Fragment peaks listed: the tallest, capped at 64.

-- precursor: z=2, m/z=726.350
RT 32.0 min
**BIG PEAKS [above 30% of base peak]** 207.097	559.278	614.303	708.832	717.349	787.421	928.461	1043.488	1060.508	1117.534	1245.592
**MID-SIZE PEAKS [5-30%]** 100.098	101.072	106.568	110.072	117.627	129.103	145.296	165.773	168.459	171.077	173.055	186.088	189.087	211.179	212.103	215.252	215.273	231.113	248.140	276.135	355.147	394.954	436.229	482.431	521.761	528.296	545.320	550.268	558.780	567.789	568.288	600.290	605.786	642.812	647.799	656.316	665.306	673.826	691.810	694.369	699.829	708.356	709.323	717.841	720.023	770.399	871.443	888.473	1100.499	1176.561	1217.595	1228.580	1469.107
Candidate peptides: {"QFLRQNTGDGQTS": "99%"}
Elemental formula: C59H94N20O23; Theoretical neutral mass: 1450.6801 Da; Bond coverage: 8 of 12; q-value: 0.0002; Source protein: Golgi apparatus membrane protein TVP23 homolog B (Tvp23b, Q9D8T4); Species: Mus musculus; Residues the ladder does not order: Q1-F2, L3-R4, Q5-N6, G8-D9
Annotated peaks:
207.097,y2+
1176.561,y11+
276.135,b2+
545.320,b4+
787.421,b6+
888.473,b7+
1060.508,b9+
1117.534,b10+
559.278,b10++
1245.592,b11+
673.826,b12++
189.087,y2-H2O+
528.296,b4-NH3+
770.399,b6-NH3+
871.443,b7-NH3+
436.229,b7-NH3++
928.461,b8-NH3+
1043.488,b9-NH3+
521.761,b9-H2O++
1100.499,b10-NH3+
550.268,b10-H2O++
1228.580,b11-NH3+
614.303,b11-H2O++
665.306,b12-NH3++
101.072,a1+
248.140,a2+
1217.595,a11+
717.349,p-H2O++
717.841,p-NH3++
173.055,int(GD)
186.088,int(GQ)

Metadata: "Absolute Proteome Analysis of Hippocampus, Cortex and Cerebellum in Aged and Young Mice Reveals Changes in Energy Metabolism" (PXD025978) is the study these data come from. The origin of the sample is Mus musculus. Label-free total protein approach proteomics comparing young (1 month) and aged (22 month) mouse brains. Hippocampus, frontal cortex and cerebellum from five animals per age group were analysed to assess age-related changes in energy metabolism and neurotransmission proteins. Experimental condition: strain: C57BL/10J; extract: SDS lysate, MED FASP LysC and trypsin digest. Proteins were proteolysed with trypsin. Acquisition details: instrument Q Exactive HF, fragmentation HCD.